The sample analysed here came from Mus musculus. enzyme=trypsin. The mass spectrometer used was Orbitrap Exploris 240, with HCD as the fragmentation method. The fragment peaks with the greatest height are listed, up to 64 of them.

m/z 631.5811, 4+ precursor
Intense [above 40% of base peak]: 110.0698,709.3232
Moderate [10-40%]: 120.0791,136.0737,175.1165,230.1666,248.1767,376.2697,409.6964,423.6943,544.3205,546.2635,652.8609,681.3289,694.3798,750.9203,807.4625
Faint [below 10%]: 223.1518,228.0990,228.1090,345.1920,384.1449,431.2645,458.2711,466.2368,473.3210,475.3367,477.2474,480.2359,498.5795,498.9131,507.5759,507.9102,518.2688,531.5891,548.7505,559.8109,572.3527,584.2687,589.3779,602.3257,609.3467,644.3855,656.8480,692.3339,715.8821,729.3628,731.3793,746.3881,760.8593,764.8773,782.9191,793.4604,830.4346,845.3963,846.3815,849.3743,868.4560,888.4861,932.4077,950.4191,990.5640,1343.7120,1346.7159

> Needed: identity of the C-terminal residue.
K, lysine.

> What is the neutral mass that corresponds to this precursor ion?
2522.295 Da, from (m/z − 1.00728) × 4.

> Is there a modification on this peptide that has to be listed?
Yes, a TMT 6/10/11-plex tag on the N-terminus, oxidation on M8 and a TMT 6/10/11-plex tag on K17.

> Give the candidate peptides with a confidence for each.
[TMT6plex]-DSNYHLLM[Oxidation]SVQESLERK[TMT6plex] 99%

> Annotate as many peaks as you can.
m/z 376.2697: y1
m/z 431.2645: y5++
m/z 990.5640: y6
m/z 559.8109: y7++
m/z 609.3467: y8++
m/z 652.8609: y9++
m/z 782.9191: y11++
m/z 345.1920: b1
m/z 546.2635: b3
m/z 709.3232: b4
m/z 846.3815: b5
m/z 423.6943: b5++
m/z 480.2359: b6++
m/z 644.3855: y3-NH3
m/z 750.9203: y11-CH4SO++
m/z 518.2688: a3
m/z 681.3289: a4
m/z 110.0698: imm. H
m/z 136.0737: imm. Y
m/z 230.1666: cleaved tag

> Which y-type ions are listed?
y1, y5, y6, y7, y8, y9 and y11.

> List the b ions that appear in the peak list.
b1, b3, b4, b5 and b6.

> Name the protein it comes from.
Glutamate dehydrogenase 1, mitochondrial (Glud1, P26443), residues 461 to 477.

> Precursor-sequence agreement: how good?
Compared with the calculated m/z (631.5874), the error amounts to -10.0 ppm.